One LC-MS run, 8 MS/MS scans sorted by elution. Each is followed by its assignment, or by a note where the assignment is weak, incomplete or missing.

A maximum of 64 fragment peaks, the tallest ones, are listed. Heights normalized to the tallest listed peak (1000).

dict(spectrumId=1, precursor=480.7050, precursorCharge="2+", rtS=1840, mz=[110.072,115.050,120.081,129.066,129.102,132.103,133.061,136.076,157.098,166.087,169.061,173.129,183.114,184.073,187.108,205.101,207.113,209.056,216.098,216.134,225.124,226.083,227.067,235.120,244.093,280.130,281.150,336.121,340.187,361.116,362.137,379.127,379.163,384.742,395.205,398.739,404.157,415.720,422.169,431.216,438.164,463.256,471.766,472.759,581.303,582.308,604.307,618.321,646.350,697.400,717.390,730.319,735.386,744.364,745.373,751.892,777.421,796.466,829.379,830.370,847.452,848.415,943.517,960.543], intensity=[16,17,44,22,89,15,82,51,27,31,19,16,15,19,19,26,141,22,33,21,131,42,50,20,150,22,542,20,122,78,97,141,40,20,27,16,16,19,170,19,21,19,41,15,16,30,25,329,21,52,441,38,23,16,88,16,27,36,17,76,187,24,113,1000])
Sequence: not identified
Observed mass: 959.395 Da

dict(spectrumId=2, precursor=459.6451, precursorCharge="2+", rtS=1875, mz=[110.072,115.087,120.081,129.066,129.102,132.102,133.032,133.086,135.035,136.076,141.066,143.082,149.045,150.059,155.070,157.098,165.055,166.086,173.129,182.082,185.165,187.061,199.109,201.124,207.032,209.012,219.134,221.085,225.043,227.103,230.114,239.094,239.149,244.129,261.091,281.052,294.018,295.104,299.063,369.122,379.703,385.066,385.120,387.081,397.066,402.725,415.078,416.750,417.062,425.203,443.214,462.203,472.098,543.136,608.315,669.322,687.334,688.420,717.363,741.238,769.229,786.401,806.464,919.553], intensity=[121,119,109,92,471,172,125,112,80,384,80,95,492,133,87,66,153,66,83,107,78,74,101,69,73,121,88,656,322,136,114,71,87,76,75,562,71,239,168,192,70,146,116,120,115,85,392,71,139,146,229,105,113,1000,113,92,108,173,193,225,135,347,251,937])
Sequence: not identified
Observed mass: 917.276 Da

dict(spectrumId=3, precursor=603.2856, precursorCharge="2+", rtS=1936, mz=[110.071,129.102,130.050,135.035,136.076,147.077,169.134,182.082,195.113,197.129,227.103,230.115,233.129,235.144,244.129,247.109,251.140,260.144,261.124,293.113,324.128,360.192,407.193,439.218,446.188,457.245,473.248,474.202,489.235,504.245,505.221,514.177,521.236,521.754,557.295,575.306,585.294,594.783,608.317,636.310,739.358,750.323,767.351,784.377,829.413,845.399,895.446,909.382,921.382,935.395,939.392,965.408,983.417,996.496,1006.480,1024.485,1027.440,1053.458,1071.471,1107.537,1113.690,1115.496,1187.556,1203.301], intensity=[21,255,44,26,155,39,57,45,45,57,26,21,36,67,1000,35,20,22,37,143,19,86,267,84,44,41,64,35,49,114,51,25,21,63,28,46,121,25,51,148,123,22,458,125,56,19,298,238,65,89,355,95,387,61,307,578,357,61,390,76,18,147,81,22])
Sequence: RSTQYMKEY
ID confidence: 0.90
Theoretical neutral mass: 1204.5547 Da | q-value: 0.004 | Observed mass: 1204.557 Da
Peak identities:
mz,ion
1024.485,b8
767.351,b6
1006.480,b8-H2O
895.446,b7
136.076,Imm-Y
636.310,b5
293.113,y2-H2O
739.358,a6
439.218,y3
473.248,b4
996.496,a8
608.317,a5
182.082,y1
750.323,b6-NH3

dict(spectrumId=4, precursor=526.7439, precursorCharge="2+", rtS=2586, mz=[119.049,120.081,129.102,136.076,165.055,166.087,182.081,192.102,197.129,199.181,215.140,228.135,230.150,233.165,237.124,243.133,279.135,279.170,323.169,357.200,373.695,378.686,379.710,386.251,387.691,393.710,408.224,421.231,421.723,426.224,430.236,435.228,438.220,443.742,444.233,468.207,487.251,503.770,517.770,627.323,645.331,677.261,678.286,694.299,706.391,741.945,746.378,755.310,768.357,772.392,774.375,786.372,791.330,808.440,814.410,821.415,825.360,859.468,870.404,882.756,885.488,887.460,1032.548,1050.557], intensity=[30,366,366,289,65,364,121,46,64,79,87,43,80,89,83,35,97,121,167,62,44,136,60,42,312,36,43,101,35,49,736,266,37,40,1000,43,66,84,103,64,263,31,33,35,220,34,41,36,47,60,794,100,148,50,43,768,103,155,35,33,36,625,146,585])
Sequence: not identified
Observed mass: 1051.473 Da

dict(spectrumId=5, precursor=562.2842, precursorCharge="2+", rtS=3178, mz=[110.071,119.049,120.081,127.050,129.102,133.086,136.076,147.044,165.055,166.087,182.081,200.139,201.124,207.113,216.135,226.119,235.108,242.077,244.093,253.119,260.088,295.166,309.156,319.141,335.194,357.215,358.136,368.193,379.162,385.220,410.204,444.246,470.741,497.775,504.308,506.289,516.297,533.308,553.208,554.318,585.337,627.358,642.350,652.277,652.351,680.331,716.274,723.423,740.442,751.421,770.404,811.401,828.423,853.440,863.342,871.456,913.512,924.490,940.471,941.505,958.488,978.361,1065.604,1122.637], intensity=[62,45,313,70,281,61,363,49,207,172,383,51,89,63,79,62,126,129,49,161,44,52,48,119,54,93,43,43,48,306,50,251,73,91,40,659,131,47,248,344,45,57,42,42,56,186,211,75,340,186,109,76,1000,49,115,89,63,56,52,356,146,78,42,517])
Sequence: SKLDPTQTSF
ID confidence: 0.95
Theoretical neutral mass: 1122.5557 Da | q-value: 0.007 | Observed mass: 1122.554 Da
Peak identities:
mz,ion
120.081,Imm-F
444.246,b4
680.331,y6
166.087,y1
253.119,y2
958.488,b9
235.108,y2-H2O
770.404,b7
871.456,b8
216.135,b2
470.741,b9-H2O++
940.471,b9-H2O
853.440,b8-H2O
642.350,b6
Likely interfering peptide: GSDFYSM(ox)HY [z=2] - y1 182.081, b3 260.088, y2 319.141, y4 553.208, y5 716.274, y6 863.342

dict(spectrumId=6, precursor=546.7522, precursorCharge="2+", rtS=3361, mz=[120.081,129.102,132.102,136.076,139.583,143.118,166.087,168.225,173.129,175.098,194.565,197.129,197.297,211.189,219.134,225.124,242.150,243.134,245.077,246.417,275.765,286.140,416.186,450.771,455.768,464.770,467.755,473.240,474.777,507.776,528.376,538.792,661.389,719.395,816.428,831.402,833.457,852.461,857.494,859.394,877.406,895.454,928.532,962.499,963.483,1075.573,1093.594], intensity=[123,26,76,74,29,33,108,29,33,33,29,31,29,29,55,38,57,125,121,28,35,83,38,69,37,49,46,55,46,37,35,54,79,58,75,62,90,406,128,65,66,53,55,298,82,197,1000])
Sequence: unassigned
Observed mass: 1091.490 Da

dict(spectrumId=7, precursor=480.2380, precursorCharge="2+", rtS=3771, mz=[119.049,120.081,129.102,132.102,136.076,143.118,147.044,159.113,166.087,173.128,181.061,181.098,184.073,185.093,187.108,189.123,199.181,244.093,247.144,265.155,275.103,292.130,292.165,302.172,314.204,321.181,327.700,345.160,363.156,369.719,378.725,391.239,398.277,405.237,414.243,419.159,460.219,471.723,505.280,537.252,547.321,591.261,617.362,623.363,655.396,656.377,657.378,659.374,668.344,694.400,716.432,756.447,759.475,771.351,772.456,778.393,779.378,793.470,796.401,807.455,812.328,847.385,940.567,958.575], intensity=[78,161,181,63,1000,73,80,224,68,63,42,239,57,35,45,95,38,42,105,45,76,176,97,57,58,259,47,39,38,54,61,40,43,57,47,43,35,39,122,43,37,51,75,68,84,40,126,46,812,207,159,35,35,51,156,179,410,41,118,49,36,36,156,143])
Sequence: YQYKGMGL
ID confidence: 0.95
Theoretical neutral mass: 958.4582 Da | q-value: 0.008 | Observed mass: 958.461 Da
Peak identities:
mz,ion
136.076,Imm-Y
668.344,y6
779.378,y7-NH3
292.130,b2
505.280,y5
796.401,y7
292.165,int YK
189.123,y2
275.103,b2-NH3
132.102,y1
771.351,b6
471.723,precursor-NH3++

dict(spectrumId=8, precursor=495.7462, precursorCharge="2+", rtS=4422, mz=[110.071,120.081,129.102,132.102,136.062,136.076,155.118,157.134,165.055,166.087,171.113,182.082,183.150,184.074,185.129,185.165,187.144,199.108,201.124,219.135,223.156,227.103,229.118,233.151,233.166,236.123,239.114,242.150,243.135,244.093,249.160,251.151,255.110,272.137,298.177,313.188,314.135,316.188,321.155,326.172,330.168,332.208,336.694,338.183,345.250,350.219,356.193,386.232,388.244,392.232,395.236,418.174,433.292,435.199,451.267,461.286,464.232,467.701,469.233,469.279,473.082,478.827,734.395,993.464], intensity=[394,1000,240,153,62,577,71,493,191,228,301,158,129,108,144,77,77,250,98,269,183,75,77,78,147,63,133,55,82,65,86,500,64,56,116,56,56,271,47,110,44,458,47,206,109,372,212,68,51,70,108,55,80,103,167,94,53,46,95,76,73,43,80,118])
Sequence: unidentified
Observed mass: 989.478 Da

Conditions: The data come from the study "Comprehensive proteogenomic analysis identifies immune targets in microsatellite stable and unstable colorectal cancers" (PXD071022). Sample: Homo sapiens. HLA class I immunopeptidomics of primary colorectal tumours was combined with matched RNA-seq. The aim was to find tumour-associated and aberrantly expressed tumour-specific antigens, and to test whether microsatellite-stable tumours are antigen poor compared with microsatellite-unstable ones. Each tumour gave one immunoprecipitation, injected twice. Frozen tumour tissue was homogenised and lysed in CHAPS. MHC I complexes were immunoprecipitated with W6/32, eluted with acid and peptides desalted on C18 stage tips. Runs used a nanoLC Aurora 25 cm C18 column with a 106 min gradient on an Orbitrap Ascend in DDA mode. Experimental condition: material: primary tumor tissue (colon); clinical group: colorectal adenocarcinoma; extract: HLA class I peptides (W6/32 immunoprecipitation). Protease: none. MS instrument: Orbitrap Ascend.